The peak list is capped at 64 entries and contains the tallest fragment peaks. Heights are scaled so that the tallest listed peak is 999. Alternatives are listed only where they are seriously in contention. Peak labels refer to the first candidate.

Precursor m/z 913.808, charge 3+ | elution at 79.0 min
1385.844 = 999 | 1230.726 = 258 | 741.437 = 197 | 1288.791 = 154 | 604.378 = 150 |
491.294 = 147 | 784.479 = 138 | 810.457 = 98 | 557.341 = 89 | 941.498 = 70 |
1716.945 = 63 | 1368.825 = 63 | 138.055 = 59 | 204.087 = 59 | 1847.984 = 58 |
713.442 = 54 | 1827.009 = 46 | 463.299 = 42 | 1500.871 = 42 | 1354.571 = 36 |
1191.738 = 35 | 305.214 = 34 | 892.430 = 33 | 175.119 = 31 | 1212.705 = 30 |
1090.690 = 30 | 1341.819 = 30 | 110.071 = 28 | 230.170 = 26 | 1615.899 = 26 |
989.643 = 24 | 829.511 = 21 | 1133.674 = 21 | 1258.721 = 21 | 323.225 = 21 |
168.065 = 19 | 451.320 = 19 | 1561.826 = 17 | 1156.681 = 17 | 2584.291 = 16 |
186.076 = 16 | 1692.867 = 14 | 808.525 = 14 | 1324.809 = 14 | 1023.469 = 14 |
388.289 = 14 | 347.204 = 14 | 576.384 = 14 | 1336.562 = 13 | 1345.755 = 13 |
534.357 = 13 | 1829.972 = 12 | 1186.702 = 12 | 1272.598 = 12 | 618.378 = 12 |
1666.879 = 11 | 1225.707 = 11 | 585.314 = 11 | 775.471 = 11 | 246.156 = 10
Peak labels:
110.071,imm(H)
175.119,y1
246.156,y2
305.214,intact tag
347.204,y3
463.299,a1
491.294,b1
534.357,internal-TK[TMTpro]
557.341,y5
576.384,a2
604.378,b2
713.442,a3
741.437,b3
829.511,internal-PPTTK[TMTpro]
892.430,b4
989.643,y6
1023.469,b5
1090.690,y7
1191.738,y8
1288.791,y9
1336.562,b8-H2O
1354.571,b8
1368.825,y10-NH3
1385.844,y10
1500.871,y11
1615.899,y12
1716.945,y13
1829.972,y14-H2O
1847.984,y14
Rank 1: [TMTpro]-WLHC[Trioxidation]MTDDPPTTK[TMTpro]PLTAR [good, 90%]
Modifications: a TMTpro tag on the N-terminus, trioxidation on C4 and a TMTpro tag on K13
Calculated mass: 2738.4017 Da
Matched intensity: 68%
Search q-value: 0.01
Neutral mass: 2738.402 Da
Order not fixed by the main ion series: P14-L15

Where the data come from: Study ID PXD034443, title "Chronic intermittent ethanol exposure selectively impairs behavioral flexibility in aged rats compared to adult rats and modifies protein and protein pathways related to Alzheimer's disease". Organism(s): Rattus norvegicus. Conditions of this sample: material: hippocampus; time: young adult (8 weeks old at start); tmt mix: ethanol gavage and water gavage rats; fraction: 7. The proteins had been digested by trypsin. Analysis was carried out on Q Exactive HF.